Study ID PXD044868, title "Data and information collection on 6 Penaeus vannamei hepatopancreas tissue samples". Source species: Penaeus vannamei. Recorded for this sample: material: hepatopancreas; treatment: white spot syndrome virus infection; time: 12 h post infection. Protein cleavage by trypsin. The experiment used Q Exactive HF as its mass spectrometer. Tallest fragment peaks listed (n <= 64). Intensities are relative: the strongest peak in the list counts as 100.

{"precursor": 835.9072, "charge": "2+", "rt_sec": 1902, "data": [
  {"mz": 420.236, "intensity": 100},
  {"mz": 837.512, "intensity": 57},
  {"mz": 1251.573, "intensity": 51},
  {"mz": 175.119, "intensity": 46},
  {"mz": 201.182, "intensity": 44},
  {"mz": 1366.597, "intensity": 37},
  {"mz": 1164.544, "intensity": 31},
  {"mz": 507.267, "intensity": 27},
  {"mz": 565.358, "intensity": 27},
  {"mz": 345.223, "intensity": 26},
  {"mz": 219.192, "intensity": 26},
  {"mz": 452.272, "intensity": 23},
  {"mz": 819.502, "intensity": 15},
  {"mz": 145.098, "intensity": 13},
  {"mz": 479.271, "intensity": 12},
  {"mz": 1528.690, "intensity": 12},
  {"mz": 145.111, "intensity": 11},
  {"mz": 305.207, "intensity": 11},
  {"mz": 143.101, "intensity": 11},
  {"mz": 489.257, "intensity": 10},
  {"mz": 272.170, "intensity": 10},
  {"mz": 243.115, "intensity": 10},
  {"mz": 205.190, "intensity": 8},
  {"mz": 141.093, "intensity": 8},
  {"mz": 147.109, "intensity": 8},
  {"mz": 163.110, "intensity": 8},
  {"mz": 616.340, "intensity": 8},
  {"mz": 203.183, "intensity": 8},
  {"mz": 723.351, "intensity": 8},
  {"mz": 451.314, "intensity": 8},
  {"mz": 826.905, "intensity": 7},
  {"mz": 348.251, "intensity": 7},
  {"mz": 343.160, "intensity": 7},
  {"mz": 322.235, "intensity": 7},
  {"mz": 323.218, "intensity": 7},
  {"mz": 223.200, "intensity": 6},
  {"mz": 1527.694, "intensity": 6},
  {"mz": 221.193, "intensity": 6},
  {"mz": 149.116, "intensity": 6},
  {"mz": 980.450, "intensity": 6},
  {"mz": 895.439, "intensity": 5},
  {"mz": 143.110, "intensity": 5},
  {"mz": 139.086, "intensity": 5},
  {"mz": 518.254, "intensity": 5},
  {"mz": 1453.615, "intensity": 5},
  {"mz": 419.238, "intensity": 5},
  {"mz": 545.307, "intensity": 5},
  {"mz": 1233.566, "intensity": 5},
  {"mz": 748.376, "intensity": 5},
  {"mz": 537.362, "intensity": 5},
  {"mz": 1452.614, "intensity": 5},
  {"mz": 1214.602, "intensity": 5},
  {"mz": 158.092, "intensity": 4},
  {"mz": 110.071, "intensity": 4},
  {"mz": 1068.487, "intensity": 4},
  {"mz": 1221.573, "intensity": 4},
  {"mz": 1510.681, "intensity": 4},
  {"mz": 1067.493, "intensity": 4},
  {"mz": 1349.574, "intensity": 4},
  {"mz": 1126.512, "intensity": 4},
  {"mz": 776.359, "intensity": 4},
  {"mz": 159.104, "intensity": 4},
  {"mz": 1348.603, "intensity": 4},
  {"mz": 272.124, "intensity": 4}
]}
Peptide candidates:
1. [iTRAQ8plex]-DSPSGFC[Carbamidomethyl]AAEAVR | near certain
Modified residues: an iTRAQ 8-plex tag on the N-terminus and carbamidomethylation on C7
Elemental formula: C63[13C]7H111N20[15N]O24S
Precursor error: -2.3 ppm
Share of listed intensity explained: 44%
Cleavages seen: 10 of 12
Observed mass: 1669.800 Da
Order not shown by the fragments: A9-E10, A11-V12
Matched peaks: 158.092 (y1-NH3+), 175.119 (y1+), 272.124 (internal SPS), 343.160 (internal AAEA), 345.223 (y3+), 420.236 (b1+), 479.271 (a2+), 489.257 (b2-H2O+), 507.267 (b2+), 545.307 (y5+), 616.340 (y6+), 748.376 (b5+), 776.359 (y7+), 826.905 (p-H2O++), 895.439 (b6+), 980.450 (y9+), 1067.493 (y10+), 1126.512 (b8+), 1164.544 (y11+), 1233.566 (y12-H2O+), 1251.573 (y12+)